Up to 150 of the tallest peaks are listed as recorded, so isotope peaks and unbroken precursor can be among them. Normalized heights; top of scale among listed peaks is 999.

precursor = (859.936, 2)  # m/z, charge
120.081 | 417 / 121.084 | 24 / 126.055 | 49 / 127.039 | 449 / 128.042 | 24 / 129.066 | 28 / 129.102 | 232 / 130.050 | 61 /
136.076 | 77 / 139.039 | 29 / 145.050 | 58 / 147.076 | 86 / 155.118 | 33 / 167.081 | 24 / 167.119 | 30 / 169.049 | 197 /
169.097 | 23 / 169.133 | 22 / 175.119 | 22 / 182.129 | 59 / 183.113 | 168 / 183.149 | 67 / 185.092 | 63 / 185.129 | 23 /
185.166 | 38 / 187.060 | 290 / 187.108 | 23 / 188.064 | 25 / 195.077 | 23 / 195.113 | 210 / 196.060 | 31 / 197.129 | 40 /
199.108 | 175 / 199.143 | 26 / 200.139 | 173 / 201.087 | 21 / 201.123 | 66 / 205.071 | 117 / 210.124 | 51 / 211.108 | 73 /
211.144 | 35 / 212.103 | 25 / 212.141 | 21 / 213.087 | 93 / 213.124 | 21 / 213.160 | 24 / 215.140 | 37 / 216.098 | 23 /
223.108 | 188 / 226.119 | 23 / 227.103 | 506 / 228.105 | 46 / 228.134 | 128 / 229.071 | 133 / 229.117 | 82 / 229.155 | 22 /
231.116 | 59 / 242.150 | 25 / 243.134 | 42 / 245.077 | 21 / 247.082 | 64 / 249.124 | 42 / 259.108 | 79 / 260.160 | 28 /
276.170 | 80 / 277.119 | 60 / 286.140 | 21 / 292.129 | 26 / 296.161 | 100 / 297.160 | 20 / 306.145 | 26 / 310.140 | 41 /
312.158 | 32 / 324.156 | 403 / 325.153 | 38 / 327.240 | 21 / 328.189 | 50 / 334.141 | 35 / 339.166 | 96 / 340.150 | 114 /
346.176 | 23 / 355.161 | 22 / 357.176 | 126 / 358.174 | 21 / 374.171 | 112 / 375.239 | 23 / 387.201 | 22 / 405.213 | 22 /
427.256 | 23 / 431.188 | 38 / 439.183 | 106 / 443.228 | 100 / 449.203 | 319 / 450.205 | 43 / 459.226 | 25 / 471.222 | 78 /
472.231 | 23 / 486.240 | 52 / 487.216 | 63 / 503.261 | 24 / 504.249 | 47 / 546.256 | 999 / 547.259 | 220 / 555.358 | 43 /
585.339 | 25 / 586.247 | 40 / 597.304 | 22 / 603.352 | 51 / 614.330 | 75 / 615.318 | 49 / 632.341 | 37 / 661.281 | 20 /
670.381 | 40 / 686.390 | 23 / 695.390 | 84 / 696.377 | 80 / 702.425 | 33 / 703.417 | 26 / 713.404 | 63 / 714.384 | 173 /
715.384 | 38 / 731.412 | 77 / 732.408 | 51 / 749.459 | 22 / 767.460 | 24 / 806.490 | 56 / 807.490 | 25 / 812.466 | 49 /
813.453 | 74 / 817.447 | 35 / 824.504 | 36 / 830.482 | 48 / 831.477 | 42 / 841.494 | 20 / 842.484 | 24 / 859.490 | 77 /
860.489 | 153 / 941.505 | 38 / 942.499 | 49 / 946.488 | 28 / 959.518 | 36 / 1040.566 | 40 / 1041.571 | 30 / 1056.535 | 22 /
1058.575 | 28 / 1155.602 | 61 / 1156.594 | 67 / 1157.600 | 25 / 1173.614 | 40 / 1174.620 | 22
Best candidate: QVEFKVVEVDPPEFG
Confidence in the match: firm
Mods: none
Molecular formula: C80H119N17O25
Theoretical neutral mass: 1717.8563 Da
Intensity explained: 60%
Measured neutral mass: 1717.857 Da
Cleavage: one end was not made by the enzyme
Stretches of unproven order: Q1-V2, P12-E13, F14-G15
Fragment assignments:
546.26  y5
227.10  internal-PE
120.08  imm. F
324.16  internal-PPE
449.20  y4
547.26  y5 isotope
195.11  internal-PP
223.11  y2
199.11  internal-PE-CO
714.38  b6-NH3
200.14  a2
228.13  b2
357.18  b3
340.15  b3-NH3
374.17  internal-PEF
439.18  internal-DPPE
339.17  b3-H2O
213.09  internal-DP
229.12  internal-VE
276.17  internal-FK
259.11  internal-EF-H2O
471.22  internal-PPEF
731.41  b6
614.33  b5-H2O
813.45  b7-NH3
211.11  b2-NH3
1156.59  b10-NH3
201.12  internal-VE-CO
487.22  b4-NH3
713.40  b6-H2O
185.09  internal-DP-CO
1155.60  b10-H2O
277.12  internal-EF
486.24  b4-H2O
210.12  b2-H2O
328.19  internal-VVE
812.47  b7-H2O
942.50  b8-NH3
615.32  b5-NH3
830.48  b7
504.25  b4
228.11  internal-PE isotope
450.21  y4 isotope
249.12  internal-EF-CO
310.14  internal-DPP
1173.61  b10
941.51  b8-H2O
715.38  b6-NH3 isotope
431.19  y4-H2O
632.34  b5
959.52  b8
334.14  y3-H2O
312.16  internal-VDP
167.12  internal-PP-CO
199.14  internal-VV
306.15  internal-PPE-H2O
703.42  a6
1157.60  b10-NH3 isotope
121.08  imm. F isotope
375.24  internal-FKV
427.26  internal-VVEV
387.20  internal-EFK-H2O
1174.62  b10 isotope
405.21  internal-EFK
327.24  internal-KVV
661.28  y6

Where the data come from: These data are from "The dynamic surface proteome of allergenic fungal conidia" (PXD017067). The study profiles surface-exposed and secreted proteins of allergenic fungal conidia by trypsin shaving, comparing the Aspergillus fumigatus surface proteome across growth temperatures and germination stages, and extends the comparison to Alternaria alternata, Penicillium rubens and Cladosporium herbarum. The sample: organism: Alternaria alternata; material: resting conidia. The digest was prepared with trypsin. The spectra were recorded on Q Exactive.